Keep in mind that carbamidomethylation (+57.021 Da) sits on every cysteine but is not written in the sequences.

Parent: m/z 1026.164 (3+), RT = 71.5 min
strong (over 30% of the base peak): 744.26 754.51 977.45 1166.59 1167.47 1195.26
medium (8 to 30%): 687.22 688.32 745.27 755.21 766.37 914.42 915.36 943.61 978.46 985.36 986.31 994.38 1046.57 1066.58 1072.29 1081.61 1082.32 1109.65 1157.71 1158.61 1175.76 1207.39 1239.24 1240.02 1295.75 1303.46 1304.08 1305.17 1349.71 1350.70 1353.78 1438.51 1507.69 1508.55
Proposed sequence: VTGLVEGNEYEFHVMAENAAGIGPASGISR selected as M+1 - 0.60; VTGLVEGNEYEFHVMAEN[+0.9840]AAGIGPASGISR - 0.15; VTGLVEGN[+0.9840]EYEFHVMAENAAGIGPASGISR - 0.05; something unlisted - 0.20
Peaks accounted for for the first candidate: 687.22 y7, 744.26 y8, 914.42 y10, 985.36 y11, 1239.24 y24++, 1304.08 y25++, 1438.51 y28++, 1081.61 b20++, 1166.59 b22++, 1195.26 b23++, 688.32 y7 13C, 745.27 y8 13C, 915.36 y10 13C, 986.31 y11 13C

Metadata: enzyme=trypsin. These are CID spectra. Fragment masses are of low resolution, good to about 0.5 m/z.